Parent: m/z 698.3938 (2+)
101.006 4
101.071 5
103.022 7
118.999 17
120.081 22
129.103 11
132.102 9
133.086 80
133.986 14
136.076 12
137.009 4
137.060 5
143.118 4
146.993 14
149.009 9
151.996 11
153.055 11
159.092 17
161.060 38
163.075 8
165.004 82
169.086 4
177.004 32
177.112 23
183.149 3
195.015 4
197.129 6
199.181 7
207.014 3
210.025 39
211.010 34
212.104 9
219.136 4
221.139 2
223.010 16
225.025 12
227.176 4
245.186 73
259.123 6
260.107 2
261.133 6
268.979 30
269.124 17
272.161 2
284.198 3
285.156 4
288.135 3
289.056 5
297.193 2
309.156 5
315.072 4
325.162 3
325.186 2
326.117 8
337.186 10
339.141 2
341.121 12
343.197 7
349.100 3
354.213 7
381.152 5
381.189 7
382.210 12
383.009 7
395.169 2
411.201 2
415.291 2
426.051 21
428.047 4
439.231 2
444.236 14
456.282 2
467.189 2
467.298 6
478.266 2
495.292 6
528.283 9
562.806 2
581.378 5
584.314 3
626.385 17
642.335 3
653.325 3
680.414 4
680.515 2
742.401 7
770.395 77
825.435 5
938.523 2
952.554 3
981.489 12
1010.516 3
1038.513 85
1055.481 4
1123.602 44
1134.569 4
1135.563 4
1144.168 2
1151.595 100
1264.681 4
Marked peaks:
y1: 132.102
y2: 245.186
y4: 415.291
y6: 626.385
y9: 952.554
b2: 288.135
b3: 444.236
b5: 642.335
b6: 770.395
b8: 981.489
b9: 1038.513
b10: 1151.595
b11: 1264.681
y2-H2O: 227.176
b10-NH3: 1134.569
a6: 742.401
a9: 1010.516
a10: 1123.602
internal-PNG: 269.124
internal-GIL: 284.198
internal-NGI: 285.156
internal-PNGI: 382.210
internal-PNGIL: 495.292
imm. Q: 101.071
imm. W: 159.092
b10-NH3 iso1: 1135.563
Proposed peptide: WTRPTQPNGILL
Confidence in the match: 0.99
Modifications: none; Calculated monoisotopic mass: 1394.7670 Da; Mass error: +4.3 ppm; Bonds covered: 8 of 11; Protein match: Fibronectin type-III domain-containing protein (GEV33_011733, A0A8J6LFN4); Measured neutral mass: 1394.773 Da; Order not fixed by the main ion series: W1-T2, P4-T5, P7-N8

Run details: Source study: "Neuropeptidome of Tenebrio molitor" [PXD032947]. The sample was obtained from Tenebrio molitor. Digestion: none; peptides measured without protease treatment. Data acquired on Q Exactive.